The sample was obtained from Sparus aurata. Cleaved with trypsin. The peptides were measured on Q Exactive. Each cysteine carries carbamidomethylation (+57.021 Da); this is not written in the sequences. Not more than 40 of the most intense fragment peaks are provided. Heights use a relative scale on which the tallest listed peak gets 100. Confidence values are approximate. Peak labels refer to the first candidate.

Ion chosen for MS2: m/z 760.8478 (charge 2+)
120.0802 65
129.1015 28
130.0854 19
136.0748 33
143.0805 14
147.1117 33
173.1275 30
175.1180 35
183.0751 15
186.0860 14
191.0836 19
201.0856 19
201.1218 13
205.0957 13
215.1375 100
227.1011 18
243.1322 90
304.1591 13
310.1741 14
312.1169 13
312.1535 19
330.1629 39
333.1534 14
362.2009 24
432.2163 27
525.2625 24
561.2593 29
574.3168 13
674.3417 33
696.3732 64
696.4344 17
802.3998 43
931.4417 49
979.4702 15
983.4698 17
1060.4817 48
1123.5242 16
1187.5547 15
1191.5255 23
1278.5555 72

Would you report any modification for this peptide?
None.

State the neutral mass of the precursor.
1519.681 Da, calculated as (m/z − 1.00728) × 2.

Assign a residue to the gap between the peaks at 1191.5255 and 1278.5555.
Observed 87.0300, residue mass 87.0320, matched to serine (S).

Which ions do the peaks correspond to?
215.1375 a2; 243.1322 b2; 1278.5555 y10; 931.4417 y7; 1060.4817 y8; 802.3998 y6; 330.1629 b3; 175.1180 y1; 674.3417 y5; 561.2593 y4; 432.2163 y3; 1191.5255 y9; 312.1535 b3-H2O; 304.1591 y2

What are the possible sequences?
IESMEEQLEQER
Confidence in the match: very high, 99%
Apparently also in the isolation window: FGQGFGNTSVYSQK, charge 2, m/z 760.36; its peaks: 147.1117 y1; 205.0957 b2; 333.1534 b3; 362.2009 y3; 525.2625 y4; 983.4698 y9; 1187.5547 y11